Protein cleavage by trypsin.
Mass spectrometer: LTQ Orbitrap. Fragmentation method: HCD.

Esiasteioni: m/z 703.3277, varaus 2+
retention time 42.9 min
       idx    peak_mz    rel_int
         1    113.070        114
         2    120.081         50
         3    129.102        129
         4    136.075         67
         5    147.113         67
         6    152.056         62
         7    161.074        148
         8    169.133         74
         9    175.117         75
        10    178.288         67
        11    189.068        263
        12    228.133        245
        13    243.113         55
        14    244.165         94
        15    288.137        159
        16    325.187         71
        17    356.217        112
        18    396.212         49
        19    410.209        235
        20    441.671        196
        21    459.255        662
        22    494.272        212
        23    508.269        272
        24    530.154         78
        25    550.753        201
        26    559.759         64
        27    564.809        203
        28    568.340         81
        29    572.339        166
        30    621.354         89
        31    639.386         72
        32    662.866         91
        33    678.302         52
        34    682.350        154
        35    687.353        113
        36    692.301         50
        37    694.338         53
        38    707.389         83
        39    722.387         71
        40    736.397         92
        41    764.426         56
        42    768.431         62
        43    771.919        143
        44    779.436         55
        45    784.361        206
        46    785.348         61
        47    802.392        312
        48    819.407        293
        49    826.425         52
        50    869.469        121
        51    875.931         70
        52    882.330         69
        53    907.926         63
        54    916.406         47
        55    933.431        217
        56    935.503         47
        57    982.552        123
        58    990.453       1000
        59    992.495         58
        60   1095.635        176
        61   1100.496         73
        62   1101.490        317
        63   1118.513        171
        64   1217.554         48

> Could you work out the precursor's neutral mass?
1404.641 Da, the result of (m/z minus 1.00728) times 2.

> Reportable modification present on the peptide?
No modifications to list.

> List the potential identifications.
1. GMVQGMDDLPGGTK - very high

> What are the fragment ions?
m/z 147.113: y1+
m/z 459.255: y5+
m/z 572.339: y6+
m/z 802.392: y8+
m/z 933.431: y9+
m/z 990.453: y10+
m/z 1118.513: y11+
m/z 559.759: y11++
m/z 189.068: b2+
m/z 288.137: b3+
m/z 129.102: y1-H2O+
m/z 916.406: y9-NH3+
m/z 1100.496: y11-H2O+
m/z 550.753: y11-H2O++
m/z 161.074: a2+
m/z 228.133: internal VQ
m/z 325.187: internal LPGG

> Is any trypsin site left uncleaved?
No missed cleavages.

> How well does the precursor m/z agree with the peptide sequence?
Computed m/z 703.3261, giving +2.2 ppm error.

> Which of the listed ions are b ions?
b2 and b3.

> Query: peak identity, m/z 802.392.
Ion y8+ is the peak at m/z 802.392: the last 8 residues (DDLPGGTK), charge 1+.